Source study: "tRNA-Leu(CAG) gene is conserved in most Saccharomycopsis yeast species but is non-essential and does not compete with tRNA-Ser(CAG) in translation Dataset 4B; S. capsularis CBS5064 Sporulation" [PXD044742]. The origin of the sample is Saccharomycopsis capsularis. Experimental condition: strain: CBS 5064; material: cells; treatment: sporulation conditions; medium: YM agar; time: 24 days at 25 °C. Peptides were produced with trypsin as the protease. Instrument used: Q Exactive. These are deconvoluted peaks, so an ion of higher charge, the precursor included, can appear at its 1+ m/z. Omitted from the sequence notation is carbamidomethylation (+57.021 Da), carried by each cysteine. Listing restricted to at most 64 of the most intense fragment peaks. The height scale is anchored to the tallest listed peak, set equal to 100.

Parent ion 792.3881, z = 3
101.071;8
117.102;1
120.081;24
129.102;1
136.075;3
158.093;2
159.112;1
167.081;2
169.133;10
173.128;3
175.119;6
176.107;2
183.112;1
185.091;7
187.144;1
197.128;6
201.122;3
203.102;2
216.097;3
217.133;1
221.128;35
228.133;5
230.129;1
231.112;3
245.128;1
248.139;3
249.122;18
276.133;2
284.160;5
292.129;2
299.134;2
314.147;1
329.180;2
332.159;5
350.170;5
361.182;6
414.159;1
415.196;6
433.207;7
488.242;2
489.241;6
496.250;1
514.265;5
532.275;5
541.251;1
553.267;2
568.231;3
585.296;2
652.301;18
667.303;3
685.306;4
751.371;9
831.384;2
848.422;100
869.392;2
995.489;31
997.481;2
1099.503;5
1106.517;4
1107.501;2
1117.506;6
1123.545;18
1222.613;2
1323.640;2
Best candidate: TFTTVADSQTTVQFPVYQGER
Estimated probability: 99%
Monoisotopic mass: 2374.1441 Da
Precursor mass error: -0.7 ppm
Explained intensity: 84%
Bonds covered: 11 of 20
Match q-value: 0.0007
Residues whose order the peaks leave open: T1-F2, T4-T11, G19-E20
Ions assigned: 175.119 -> y1; 361.182 -> y3; 489.241 -> y4; 245.128 -> y4^2+; 652.301 -> y5; 751.371 -> y6; 848.422 -> y7; 995.489 -> y8; 1123.545 -> y9; 1222.613 -> y10; 249.122 -> b2; 350.170 -> b3; 158.093 -> y1-NH3; 1106.517 -> y9-NH3; 553.267 -> y9-H2O^2+; 231.112 -> b2-H2O; 332.159 -> b3-H2O; 433.207 -> b4-H2O; 532.275 -> b5-H2O; 221.128 -> a2; 169.133 -> int. PV-CO; 173.128 -> int. TV-CO; 183.112 -> int. TV-H2O; 185.091 -> int. TT-H2O; 197.128 -> int. PV; 201.122 -> int. TV; 203.102 -> int. TT; 216.097 -> int. SQ; 228.133 -> int. VQ; 248.139 -> int. QF-CO; 276.133 -> int. QF; 292.129 -> int. YQ; 329.180 -> int. TVQ; 101.071 -> Imm-Q; 120.081 -> Imm-F; 136.075 -> Imm-Y